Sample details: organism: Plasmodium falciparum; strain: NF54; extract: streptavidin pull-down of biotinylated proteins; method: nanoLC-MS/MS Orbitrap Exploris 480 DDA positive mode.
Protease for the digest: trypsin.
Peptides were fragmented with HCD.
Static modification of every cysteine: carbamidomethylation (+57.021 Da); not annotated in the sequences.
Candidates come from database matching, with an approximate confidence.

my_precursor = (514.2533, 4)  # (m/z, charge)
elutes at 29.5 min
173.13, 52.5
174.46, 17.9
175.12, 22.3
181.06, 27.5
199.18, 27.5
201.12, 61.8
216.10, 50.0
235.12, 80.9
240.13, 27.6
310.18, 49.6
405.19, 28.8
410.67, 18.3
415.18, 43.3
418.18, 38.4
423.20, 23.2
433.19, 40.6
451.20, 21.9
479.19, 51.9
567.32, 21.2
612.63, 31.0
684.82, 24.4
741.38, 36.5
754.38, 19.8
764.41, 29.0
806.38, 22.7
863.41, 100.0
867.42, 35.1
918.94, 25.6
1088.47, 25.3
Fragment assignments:
310.18 → y2+
567.32 → y4+
867.42 → y7+
741.38 → y12++
863.41 → y14++
201.12 → b2+
918.94 → y15-NH3++
173.13 → a2+
Candidate sequences:
* LSQDEIDRMVNDAEKYK, 90%
Mass error: +2.7 ppm | Share of listed intensity explained: 36% | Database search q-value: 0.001 | Neutral mass: 2052.984 Da | Order not shown by the fragments: L1-S2, D4-E5, I6-V10, N11-A13, E14-K15, Y16-K17